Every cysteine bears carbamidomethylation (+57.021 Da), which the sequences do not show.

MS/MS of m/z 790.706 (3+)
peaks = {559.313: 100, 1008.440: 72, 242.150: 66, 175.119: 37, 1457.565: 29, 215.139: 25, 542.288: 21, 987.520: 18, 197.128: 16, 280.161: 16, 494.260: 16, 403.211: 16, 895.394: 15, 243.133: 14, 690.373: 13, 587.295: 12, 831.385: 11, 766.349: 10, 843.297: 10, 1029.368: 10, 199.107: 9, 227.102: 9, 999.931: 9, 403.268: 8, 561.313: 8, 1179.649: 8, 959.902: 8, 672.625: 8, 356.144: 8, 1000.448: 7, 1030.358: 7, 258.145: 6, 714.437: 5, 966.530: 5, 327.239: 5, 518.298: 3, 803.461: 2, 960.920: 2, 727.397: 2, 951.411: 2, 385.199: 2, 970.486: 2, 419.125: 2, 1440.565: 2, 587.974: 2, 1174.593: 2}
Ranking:
1) AGLLPEEENEDADQGKDPMRR | highly likely
Molecular formula: C96H156N30O38S
Matched intensity: 65%
Backbone bonds with an ion: 9 of 20
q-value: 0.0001
Observed mass: 2369.096 Da
Stretches of unproven order: A1-L3, N9-D11, A12-D13, Q14-D17, P18-R20
Explained peaks: 175.119 is y_1, 559.313 is y_4, 280.161 is y_4++, 987.520 is y_8, 494.260 is y_8++, 587.295 is y_10++, 766.349 is y_13++, 895.394 is y_15++, 959.902 is y_16++, 1008.440 is y_17++, 242.150 is b_3, 542.288 is y_4-NH3, 970.486 is y_8-NH3, 951.411 is y_16-NH3++, 999.931 is y_17-NH3++, 199.107 is internal PE-CO, 227.102 is internal PE, 356.144 is internal PEE, 385.199 is internal PMR

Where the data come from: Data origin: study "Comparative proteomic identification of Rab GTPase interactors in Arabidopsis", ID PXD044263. Sample from Arabidopsis thaliana. Experimental condition: strain: Col-0; material: roots; treatment: naphthyl acetic acid; dose: 5 µM; time: 3 days after treatment (17 days growth); medium: 0.3x Murashige and Skoog, 1% sucrose, liquid; extract: anti-GFP co-immunoprecipitation of crosslinked microsomes. The digesting enzyme was trypsin. MS/MS acquired on Q Exactive.